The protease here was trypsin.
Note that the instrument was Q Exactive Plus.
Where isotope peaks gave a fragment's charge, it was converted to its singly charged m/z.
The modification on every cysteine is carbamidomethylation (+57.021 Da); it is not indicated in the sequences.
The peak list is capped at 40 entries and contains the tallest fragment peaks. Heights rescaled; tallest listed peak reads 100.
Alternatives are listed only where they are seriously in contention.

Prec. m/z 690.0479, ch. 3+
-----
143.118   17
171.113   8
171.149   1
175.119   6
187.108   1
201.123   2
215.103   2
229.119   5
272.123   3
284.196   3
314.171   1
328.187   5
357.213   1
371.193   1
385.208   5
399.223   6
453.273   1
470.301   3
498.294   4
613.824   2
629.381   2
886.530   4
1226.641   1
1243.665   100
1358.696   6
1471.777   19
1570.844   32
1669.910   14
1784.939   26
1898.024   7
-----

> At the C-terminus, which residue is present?
That is arginine (R).

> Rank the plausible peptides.
* GIIDVVIDPMETRPMIIR: almost certain, 99%

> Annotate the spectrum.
{"a2": 143.118, "b2": 171.113, "y1": 175.119, "int(DV-CO)": 187.108, "int(ID-CO)": 201.123, "int(DV)": 215.103, "int(ID)": 229.119, "b3": 284.196, "int(DVV)": 314.171, "int(IDV)": 328.187, "b4": 399.223, "a5": 470.301, "b5": 498.294, "y10-NH3²⁺": 613.824, "y5": 629.381, "y7": 886.530, "y10-NH3": 1226.641, "y10": 1243.665, "y11": 1358.696, "y12": 1471.777, "y13": 1570.844, "y14": 1669.910, "y15": 1784.939, "y16": 1898.024}

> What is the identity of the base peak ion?
That's y10 at m/z 1243.665, in other words the last 10 residues (PMETRPMIIR), charge 1+.